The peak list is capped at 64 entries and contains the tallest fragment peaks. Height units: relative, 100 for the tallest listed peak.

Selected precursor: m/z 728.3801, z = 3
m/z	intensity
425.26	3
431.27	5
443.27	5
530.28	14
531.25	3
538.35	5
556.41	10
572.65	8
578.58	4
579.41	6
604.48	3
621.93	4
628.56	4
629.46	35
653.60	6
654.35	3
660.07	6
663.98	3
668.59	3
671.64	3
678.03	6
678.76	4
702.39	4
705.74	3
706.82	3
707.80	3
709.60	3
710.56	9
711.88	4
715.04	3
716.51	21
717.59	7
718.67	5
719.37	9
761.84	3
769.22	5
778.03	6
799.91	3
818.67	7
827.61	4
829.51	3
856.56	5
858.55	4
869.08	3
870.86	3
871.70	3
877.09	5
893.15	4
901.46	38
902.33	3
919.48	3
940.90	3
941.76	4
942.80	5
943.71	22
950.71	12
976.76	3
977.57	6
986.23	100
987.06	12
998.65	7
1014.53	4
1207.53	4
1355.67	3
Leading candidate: LVADDAWLHGEFISVVQQR, probability 0.99
Modified residues: none; Mass error: +0.6 ppm; Intensity explained: 46%; Bonds covered: 9 of 18; Taxon: Ceratopteris richardii; Neutral mass: 2182.118 Da
Identified fragments: 431.27 -> y3; 530.28 -> y4; 531.25 -> y4 13C; 604.48 -> b11 2+; 629.46 -> y5; 678.03 -> b12 2+; 716.51 -> y6; 717.59 -> y6 13C; 778.03 -> b14 2+; 829.51 -> y7; 877.09 -> b16 2+; 893.15 -> y15 2+; 950.71 -> y16 2+; 976.76 -> y8; 986.23 -> y17 2+; 1207.53 -> b11

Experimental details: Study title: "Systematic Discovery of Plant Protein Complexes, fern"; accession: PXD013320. Biological source: Ceratopteris richardii. Protease used: trypsin. Recorded on Orbitrap Fusion. Fragments were measured at unit resolution, so match them within 0.5 m/z.